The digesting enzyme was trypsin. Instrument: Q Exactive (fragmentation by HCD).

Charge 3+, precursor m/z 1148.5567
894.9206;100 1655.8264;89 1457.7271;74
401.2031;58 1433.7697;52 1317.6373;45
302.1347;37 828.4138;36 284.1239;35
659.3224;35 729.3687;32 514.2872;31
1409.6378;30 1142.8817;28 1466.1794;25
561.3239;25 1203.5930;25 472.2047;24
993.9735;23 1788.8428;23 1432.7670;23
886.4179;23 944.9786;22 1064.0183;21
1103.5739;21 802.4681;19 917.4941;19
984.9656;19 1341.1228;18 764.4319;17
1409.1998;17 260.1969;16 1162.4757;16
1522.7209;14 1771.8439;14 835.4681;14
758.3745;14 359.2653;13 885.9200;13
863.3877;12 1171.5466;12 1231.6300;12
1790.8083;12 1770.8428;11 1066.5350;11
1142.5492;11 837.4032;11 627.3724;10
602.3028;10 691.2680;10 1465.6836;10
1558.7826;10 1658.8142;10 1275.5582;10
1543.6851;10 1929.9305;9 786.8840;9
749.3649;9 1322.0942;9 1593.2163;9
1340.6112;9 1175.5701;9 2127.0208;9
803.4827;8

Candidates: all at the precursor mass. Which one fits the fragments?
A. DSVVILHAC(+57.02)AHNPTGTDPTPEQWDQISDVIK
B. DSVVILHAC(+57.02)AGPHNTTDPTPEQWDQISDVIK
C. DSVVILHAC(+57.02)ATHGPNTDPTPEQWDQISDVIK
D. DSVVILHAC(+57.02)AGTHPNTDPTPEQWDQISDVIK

Candidate A. Per candidate, the matched b and y ions number 34 for A, 28 for B, 28 for C and 28 for D.

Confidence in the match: 0.99
Fragment annotation: 260.20 = y2 | 359.27 = y3 | 561.32 = y5 | 802.47 = y7 | 917.49 = y8 | 1103.57 = y9 | 1231.63 = y10 | 1457.73 = y12 | 729.37 = y12²⁺ | 1558.78 = y13 | 1655.83 = y14 | 828.41 = y14²⁺ | 1770.84 = y15 | 2127.02 = y19 | 1064.02 = y19²⁺ | 1340.61 = y24²⁺ | 1465.68 = y26²⁺ | 302.13 = b3 | 401.20 = b4 | 514.29 = b5 | 627.37 = b6 | 764.43 = b7 | 835.47 = b8 | 1066.54 = b10 | 1203.59 = b11 | 602.30 = b11²⁺ | 1317.64 = b12 | 659.32 = b12²⁺ | 758.37 = b14²⁺ | 786.88 = b15²⁺ | 837.40 = b16²⁺ | 1788.84 = b17 | 894.92 = b17²⁺ | 993.97 = b19²⁺ | 284.12 = b3-H2O | 749.36 = b14-H2O²⁺ | 984.97 = b19-H2O²⁺ | 1142.55 = precursor-H2O³⁺ | 1142.88 = precursor-NH3³⁺ | 472.20 = int PTGTD | 1341.12 = y24²⁺ M+1 | 1466.18 = y26²⁺ M+1 | 1771.84 = y15 M+1